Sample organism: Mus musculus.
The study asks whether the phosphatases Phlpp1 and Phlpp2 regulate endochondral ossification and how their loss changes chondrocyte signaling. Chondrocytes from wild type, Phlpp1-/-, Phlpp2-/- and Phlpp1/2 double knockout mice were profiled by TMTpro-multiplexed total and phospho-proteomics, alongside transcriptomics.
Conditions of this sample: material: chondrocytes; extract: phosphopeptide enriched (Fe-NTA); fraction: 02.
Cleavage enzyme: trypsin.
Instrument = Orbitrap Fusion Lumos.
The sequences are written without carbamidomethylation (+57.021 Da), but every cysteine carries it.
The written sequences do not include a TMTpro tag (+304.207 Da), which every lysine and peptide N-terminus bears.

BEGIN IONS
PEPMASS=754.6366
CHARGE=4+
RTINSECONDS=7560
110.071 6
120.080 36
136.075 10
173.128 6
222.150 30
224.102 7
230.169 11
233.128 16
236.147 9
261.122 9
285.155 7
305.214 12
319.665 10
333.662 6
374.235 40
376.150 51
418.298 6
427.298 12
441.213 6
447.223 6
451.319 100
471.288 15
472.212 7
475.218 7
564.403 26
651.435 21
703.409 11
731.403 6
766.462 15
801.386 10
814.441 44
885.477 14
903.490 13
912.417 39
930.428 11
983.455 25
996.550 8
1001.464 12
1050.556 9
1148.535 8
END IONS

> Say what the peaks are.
{"451.319": "y1", "564.403": "y2", "651.435": "y3", "766.462": "y4", "996.550": "y6", "472.212": "b1", "930.428": "b5", "1001.464": "b6", "1148.535": "b7", "471.288": "b2-H3PO4", "731.403": "b4-H3PO4", "912.417": "b5-H2O", "903.490": "b6-H3PO4", "983.455": "b6-H2O", "1050.556": "b7-H3PO4", "233.128": "internal-PY-CO", "261.122": "internal-PY", "285.155": "internal-LGN", "376.150": "internal-PYD", "475.218": "internal-PYDV", "120.080": "imm(F)", "136.075": "imm(Y)", "305.214": "cleaved tag"}

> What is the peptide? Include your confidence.
  S[Phospho]PPYTAFLGNLPYDVTEDSIK (confidence 99%)

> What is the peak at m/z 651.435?
m/z: 651.435 | Ion: y3 | Description: the last 3 residues (SIK), charge 1+